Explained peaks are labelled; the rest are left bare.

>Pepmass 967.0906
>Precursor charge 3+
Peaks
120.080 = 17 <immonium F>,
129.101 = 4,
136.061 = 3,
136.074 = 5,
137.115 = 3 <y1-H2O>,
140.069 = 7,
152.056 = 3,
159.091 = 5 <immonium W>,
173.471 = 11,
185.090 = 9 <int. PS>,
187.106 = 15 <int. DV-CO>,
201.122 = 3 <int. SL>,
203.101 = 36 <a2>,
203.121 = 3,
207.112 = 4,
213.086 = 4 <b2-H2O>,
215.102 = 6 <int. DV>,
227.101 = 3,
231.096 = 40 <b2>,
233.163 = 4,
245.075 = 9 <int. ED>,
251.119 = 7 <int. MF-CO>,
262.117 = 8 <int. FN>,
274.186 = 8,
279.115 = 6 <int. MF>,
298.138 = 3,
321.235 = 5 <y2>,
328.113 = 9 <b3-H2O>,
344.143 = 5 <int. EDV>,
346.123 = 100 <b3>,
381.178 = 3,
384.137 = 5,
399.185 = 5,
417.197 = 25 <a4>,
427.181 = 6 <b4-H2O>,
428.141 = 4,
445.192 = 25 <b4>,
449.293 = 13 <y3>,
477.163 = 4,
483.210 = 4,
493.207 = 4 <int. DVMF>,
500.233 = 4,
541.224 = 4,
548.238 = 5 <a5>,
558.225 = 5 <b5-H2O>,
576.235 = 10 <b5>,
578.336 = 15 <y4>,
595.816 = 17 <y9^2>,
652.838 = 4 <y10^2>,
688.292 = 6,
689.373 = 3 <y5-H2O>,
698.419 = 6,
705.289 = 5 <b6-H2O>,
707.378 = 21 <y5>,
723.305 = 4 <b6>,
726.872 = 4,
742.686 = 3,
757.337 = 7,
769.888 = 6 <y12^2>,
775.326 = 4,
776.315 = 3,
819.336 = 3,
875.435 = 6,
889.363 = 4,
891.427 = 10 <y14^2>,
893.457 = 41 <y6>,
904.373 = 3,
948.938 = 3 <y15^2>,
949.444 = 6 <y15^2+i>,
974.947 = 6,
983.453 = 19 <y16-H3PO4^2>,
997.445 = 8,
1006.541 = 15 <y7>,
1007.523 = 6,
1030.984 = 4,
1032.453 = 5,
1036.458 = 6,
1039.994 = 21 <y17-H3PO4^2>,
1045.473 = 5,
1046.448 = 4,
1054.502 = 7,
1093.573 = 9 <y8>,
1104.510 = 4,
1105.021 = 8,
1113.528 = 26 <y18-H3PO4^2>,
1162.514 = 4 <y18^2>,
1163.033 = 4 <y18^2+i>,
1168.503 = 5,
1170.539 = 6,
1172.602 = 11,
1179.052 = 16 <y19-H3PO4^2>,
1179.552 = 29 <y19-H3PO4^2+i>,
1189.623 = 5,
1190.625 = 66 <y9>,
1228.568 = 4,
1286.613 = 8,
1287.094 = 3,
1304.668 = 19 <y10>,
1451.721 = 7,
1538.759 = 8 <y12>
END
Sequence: TEDVMFIS[+79.9663]DNESFNPSLWEEQR[+10.0083]K[+8.0142], probability 99%
Formula: C110[13C]12H182N25[15N]6O46PS | Monoisotopic mass: 2898.2538 Da | Precursor mass error: -1.3 ppm | Share of listed intensity explained: 75% | Bond coverage: 17 of 22 | Protein match: Erbin (ERBIN, Q96RT1) | Position in protein: 433-455 | Taxon: Homo sapiens | Precursor neutral mass: 2898.250 Da

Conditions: organism=Homo sapiens. These spectra were measured on Orbitrap Fusion.